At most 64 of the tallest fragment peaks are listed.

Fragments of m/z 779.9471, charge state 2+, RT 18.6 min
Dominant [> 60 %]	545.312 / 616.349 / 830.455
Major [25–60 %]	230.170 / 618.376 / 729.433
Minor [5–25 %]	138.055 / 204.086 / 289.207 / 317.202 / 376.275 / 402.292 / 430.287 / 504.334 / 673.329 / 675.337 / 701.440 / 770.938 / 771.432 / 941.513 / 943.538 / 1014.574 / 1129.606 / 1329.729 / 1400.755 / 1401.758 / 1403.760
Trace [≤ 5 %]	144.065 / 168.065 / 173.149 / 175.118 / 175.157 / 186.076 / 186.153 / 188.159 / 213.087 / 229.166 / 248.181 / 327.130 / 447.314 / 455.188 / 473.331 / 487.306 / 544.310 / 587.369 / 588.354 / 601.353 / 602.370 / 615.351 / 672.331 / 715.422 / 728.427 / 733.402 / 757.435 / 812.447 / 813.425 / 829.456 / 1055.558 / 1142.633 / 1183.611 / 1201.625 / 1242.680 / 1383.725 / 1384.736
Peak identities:
213.09	PD internal
230.17	whole tag
289.21	a1
317.20	b1
327.13	PDN internal
376.28	y1
402.29	a2
430.29	b2
455.19	PDNQ internal
487.31	y2-NH3
504.33	y2
545.31	b3
588.35	a4
601.35	y3-NH3
616.35	b4
618.38	y3
701.44	a5
729.43	b5
733.40	y4
770.94	precursor-H2O++
771.43	precursor-NH3++
812.45	y5-H2O
813.43	y5-NH3
830.46	y5
941.51	b7
943.54	y6
1014.57	y7
1055.56	b8
1129.61	y8
1183.61	b9
1242.68	y9
Suggested sequence: (+229.16)-SIDAIPDNQK(+229.16)
Confidence: very high
Other possibilities: none in contention
Formula: C62[13C]8H117N15[15N]2O22; Share of listed intensity explained: 82%; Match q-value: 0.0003; Species: Gallus gallus; Order not fixed by the main ion series: none

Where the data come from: The sample is from Gallus gallus. Experimental condition: strain: specific-pathogen-free chicken; material: bursa of Fabricius; fraction: 8. Proteins were proteolysed with trypsin. The instrument in this experiment was Q Exactive Plus; ions were fragmented by HCD.